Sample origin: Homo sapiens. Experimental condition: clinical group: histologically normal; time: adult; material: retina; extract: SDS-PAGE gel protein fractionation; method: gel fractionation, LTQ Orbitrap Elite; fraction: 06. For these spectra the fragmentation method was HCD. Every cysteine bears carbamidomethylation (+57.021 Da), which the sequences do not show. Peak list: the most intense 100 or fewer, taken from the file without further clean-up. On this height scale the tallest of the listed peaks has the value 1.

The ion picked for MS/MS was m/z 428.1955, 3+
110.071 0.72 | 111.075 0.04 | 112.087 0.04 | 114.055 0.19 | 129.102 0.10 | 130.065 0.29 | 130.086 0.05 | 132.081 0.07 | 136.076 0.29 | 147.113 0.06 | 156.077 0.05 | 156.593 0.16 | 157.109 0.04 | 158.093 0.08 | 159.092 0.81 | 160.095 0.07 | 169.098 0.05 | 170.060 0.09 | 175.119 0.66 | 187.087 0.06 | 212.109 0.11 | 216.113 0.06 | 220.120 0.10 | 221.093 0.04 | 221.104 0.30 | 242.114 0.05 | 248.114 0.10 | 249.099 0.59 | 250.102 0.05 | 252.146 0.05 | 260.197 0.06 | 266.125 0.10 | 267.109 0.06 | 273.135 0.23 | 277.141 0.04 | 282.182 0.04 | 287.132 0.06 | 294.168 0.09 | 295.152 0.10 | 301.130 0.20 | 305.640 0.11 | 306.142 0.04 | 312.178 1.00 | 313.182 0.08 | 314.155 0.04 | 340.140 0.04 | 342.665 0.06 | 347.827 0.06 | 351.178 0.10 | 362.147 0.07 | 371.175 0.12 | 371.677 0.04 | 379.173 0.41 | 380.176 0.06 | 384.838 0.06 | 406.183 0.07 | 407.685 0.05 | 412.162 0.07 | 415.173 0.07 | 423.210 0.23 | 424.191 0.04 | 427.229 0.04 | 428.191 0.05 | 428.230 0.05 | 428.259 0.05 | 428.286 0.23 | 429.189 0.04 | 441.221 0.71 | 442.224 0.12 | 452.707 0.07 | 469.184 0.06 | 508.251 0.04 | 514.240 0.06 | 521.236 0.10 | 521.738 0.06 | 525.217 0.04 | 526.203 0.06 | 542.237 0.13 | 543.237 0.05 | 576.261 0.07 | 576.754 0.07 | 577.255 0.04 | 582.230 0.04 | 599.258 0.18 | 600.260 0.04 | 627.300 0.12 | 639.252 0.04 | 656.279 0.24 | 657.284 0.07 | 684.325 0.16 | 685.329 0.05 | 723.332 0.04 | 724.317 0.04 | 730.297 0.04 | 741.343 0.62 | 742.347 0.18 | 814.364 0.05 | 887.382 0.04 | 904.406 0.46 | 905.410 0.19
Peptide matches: {"[Acetyl]-AQHYGGWEHR": 0.99}
Modified residues: acetylation on the N-terminus
Calculated monoisotopic mass: 1281.5639 Da
Matched intensity: 81%
Bonds covered: 9 of 9
From protein: Neutral alpha-glucosidase AB (GANAB, Q14697)
What each peak is: 175.119 [y1 +R] | 312.178 [y2 +H] | 156.593 [y2²⁺] | 441.221 [y3 +E] | 627.300 [y4 +W] | 314.155 [y4²⁺] | 684.325 [y5 +G] | 342.665 [y5²⁺] | 741.343 [y6 +G] | 371.175 [y6²⁺] | 904.406 [y7 +Y] | 452.707 [y7²⁺] | 521.236 [y8²⁺ +H] | 347.827 [y8³⁺] | 114.055 [b1 +[Acetyl]-A] | 242.114 [b2 +Q] | 379.173 [b3 +H] | 542.237 [b4 +Y] | 599.258 [b5 +G] | 656.279 [b6 +G] | 157.109 [y1-H2O] | 158.093 [y1-NH3] | 294.168 [y2-H2O] | 295.152 [y2-NH3] | 423.210 [y3-H2O] | 424.191 [y3-NH3] | 212.109 [y3-H2O²⁺] | 305.640 [y4-NH3²⁺] | 723.332 [y6-H2O] | 724.317 [y6-NH3] | 887.382 [y7-NH3] | 576.261 [y9-H2O²⁺] | 576.754 [y9-NH3²⁺] | 362.147 [b3-NH3] | 582.230 [b5-NH3] | 639.252 [b6-NH3] | 351.178 [a3] | 514.240 [a4] | 221.093 [YG internal] | 249.099 [EH-H2O internal] | 266.125 [QH internal] | 267.109 [EH internal] | 273.135 [HY-CO internal] | 301.130 [HY internal] | 415.173 [HYGG internal] | 429.189 [QHY internal] | 110.071 [immonium H] | 112.087 [immonium R-NH3] | 136.076 [immonium Y] | 159.092 [immonium W] | 111.075 [immonium H 13C] | 160.095 [immonium W 13C] | 250.102 [EH-H2O internal 13C] | 306.142 [y4-NH3²⁺ 13C] | 313.182 [y2 13C] | 371.677 [y6²⁺ 13C] | 380.176 [b3 13C] | 442.224 [y3 13C] | 521.738 [y8²⁺ 13C] | 543.237 [b4 13C] | 577.255 [y9-NH3²⁺ 13C] | 600.260 [b5 13C] | 657.284 [b6 13C] | 685.329 [y5 13C] | 742.347 [y6 13C] | 905.410 [y7 13C]